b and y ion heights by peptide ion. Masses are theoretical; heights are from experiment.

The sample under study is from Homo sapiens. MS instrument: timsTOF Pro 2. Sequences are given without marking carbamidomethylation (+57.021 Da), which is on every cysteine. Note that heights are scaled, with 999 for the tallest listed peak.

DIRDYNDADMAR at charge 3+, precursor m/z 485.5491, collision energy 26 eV
  246.156 | 94 y2
  332.158 | 256 b5(2+)
  377.197 | 339 y3
  385.219 | 140 b3
  389.180 | 380 b6(2+)
  446.693 | 190 b7(2+)
  492.223 | 925 y4
  500.246 | 248 b4
  563.261 | 999 y5
  605.246 | 234 b10(2+)
  613.765 | 182 y10(2+)
  663.310 | 190 b5
  678.288 | 132 y6
  777.353 | 264 b6
  792.331 | 138 y7
  892.380 | 347 b7
  963.417 | 72 b8
  1078.444 | 289 b9

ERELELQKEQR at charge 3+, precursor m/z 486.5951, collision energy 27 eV
  280.661 | 298 y4(2+)
  286.151 | 230 b2
  303.178 | 266 y2
  344.690 | 305 y5(2+)
  401.233 | 79 y6(2+)
  415.194 | 230 b3
  432.220 | 392 y3
  522.296 | 270 y8(2+)
  528.278 | 212 b4
  560.315 | 999 y4
  578.304 | 234 b9(2+)
  586.817 | 93 y9(2+)
  642.333 | 327 b10(2+)
  657.320 | 830 b5
  688.374 | 557 y5
  770.404 | 410 b6
  801.458 | 137 y6
  898.463 | 349 b7
  930.500 | 288 y7
  1026.558 | 147 b8

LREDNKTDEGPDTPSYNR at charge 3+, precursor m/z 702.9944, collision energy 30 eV
  452.225 | 455 y3
  475.222 | 297 y8(2+)
  579.773 | 900 b10(2+)
  628.305 | 682 b5
  636.310 | 336 y5
  685.813 | 653 b12(2+)
  737.358 | 495 y6
  797.361 | 999 y14(2+)
  828.379 | 742 b15(2+)
  857.448 | 396 b7
  949.437 | 514 y8
  972.474 | 109 b8
  1006.459 | 583 y9
  1135.501 | 435 y10
  1351.576 | 435 y12

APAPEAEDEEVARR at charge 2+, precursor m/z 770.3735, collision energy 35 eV
  240.134 | 271 b3
  337.187 | 330 b4
  466.230 | 700 b5
  537.267 | 999 b6
  630.368 | 384 y5
  759.411 | 118 y6
  1003.480 | 583 y8
  1039.422 | 108 b10
  1074.517 | 443 y9
  1203.560 | 407 y10

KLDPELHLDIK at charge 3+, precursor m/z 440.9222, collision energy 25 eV
  242.186 | 576 b2
  260.197 | 666 y2
  313.187 | 825 y5(2+)
  357.213 | 853 b3
  375.224 | 638 y3
  417.229 | 326 b7(2+)
  454.266 | 486 b4
  473.771 | 375 b8(2+)
  482.777 | 999 y8(2+)
  488.308 | 222 y4
  531.285 | 999 b9(2+)
  540.290 | 555 y9(2+)
  583.309 | 520 b5
  596.832 | 618 y10(2+)
  625.367 | 423 y5
  696.393 | 354 b6
  738.451 | 347 y6
  833.452 | 666 b7
  867.493 | 278 y7
  946.536 | 153 b8
  964.546 | 958 y8
  1061.563 | 76 b9
  1079.573 | 305 y9

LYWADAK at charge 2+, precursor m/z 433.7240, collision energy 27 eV
  218.150 | 292 y2
  277.155 | 217 b2
  333.177 | 206 y3
  404.214 | 666 y4
  463.234 | 180 b3
  590.293 | 954 y5
  649.298 | 329 b5
  753.357 | 999 y6

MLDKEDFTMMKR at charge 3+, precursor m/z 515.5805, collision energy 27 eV
  245.132 | 118 b2
  303.214 | 120 y2
  333.675 | 215 y5(2+)
  360.159 | 152 b3
  366.665 | 225 b6(2+)
  407.209 | 99 y6(2+)
  434.254 | 342 y3
  464.723 | 95 y7(2+)
  488.254 | 158 b4
  529.244 | 150 y8(2+)
  565.295 | 659 y4
  593.291 | 228 y9(2+)
  617.296 | 133 b5
  650.805 | 999 y10(2+)
  666.343 | 396 y5
  707.347 | 626 y11(2+)
  732.323 | 217 b6
  813.411 | 200 y6
  879.392 | 99 b7
  928.438 | 341 y7
  980.439 | 105 b8
  1057.480 | 171 y8
  1185.575 | 48 y9
  1300.602 | 91 y10